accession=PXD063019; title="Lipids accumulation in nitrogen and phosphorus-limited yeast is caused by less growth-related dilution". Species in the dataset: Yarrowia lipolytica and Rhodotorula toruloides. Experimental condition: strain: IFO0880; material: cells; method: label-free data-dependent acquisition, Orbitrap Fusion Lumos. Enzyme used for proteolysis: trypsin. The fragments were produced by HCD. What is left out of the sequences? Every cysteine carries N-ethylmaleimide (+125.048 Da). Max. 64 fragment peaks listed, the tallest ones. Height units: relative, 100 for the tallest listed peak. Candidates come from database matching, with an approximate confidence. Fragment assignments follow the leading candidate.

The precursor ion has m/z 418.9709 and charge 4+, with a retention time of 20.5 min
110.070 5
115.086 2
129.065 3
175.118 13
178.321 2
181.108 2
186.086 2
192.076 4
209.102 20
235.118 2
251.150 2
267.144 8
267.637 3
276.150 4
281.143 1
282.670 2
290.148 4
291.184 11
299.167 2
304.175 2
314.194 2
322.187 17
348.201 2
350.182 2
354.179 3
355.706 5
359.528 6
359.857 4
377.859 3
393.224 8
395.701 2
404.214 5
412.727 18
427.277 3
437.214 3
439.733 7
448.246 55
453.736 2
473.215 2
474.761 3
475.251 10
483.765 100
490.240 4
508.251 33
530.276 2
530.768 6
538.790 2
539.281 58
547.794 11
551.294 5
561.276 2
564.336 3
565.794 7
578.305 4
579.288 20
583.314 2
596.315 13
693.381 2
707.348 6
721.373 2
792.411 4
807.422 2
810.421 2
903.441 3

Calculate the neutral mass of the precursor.
1671.854 Da, i.e. (m/z − 1.00728) × 4.

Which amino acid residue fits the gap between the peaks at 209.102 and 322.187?
Taking the difference yields 113.085, in agreement with leucine or isoleucine (L/I), residue mass 113.084.

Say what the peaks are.
| m/z | ion |
|---|---|
| 175.118 | y1 +R |
| 291.184 | y4^2+ +HLR |
| 355.706 | y5^2+ +E |
| 412.727 | y6^2+ +N |
| 448.246 | y7^2+ +A |
| 299.167 | y7^3+ |
| 483.765 | y8^2+ +A |
| 547.794 | y9^2+ +Q |
| 583.314 | y10^2+ +A |
| 209.102 | b2 +AH |
| 322.187 | b3 +L |
| 393.224 | b4 +A |
| 508.251 | b5 +D |
| 579.288 | b6 +A |
| 290.148 | b6^2+ |
| 707.348 | b7 +Q |
| 354.179 | b7^2+ |
| 314.194 | y2-NH3 |
| 427.277 | y3-NH3 |
| 564.336 | y4-NH3 |
| 282.670 | y4-NH3^2+ |
| 693.381 | y5-NH3 |
| 807.422 | y6-NH3 |
| 404.214 | y6-NH3^2+ |
| 439.733 | y7-NH3^2+ |
| 474.761 | y8-H2O^2+ |
| 475.251 | y8-NH3^2+ |
| 538.790 | y9-H2O^2+ |
| 539.281 | y9-NH3^2+ |
| 792.411 | y14-H2O^2+ |
| 304.175 | b3-H2O |
| 490.240 | b5-H2O |
| 561.276 | b6-H2O |
| 281.143 | b6-H2O^2+ |
| 181.108 | a2 |
| 551.294 | a6 |
| 186.086 | internal AN |
| 251.150 | internal HL |
| 437.214 | internal HLAD |
| 110.070 | Imm-H |

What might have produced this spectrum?
  AHLADAQAANEHLRR (confident, 99%)

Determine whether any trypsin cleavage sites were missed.
1 found, after R14.

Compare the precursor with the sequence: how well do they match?
Theoretical m/z 418.9711; mass error -0.5 ppm.

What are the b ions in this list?
b2, b3, b4, b5, b6 and b7.

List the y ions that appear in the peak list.
y1, y4, y5, y6, y7, y8, y9 and y10.